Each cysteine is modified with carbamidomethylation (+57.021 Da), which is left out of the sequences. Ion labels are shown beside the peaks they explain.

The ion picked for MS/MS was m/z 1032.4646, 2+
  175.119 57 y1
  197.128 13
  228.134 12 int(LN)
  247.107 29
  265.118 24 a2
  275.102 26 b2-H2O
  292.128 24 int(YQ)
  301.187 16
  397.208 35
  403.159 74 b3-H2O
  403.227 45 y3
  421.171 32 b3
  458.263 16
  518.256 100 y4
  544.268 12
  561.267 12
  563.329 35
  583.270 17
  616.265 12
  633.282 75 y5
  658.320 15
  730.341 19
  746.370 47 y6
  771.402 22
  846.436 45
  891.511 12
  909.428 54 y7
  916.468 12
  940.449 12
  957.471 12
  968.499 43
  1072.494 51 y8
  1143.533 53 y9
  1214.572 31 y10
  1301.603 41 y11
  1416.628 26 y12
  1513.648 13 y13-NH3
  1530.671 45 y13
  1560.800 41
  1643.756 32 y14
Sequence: EYQLNDSAAYYLN[Deamidated]DLDR
P(correct): 99%
Also possible: n/a
Modifications: deamidation on N13
Formula: C90H130N22O34
Matched intensity: 67%
Neutral mass: 2062.915 Da
Order not fixed by the main ion series: E1-Q3, L15-D16

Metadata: The biological material was derived from Mus musculus. Proteins were proteolysed with trypsin. Spectra from Q Exactive Plus, fragmentation method HCD.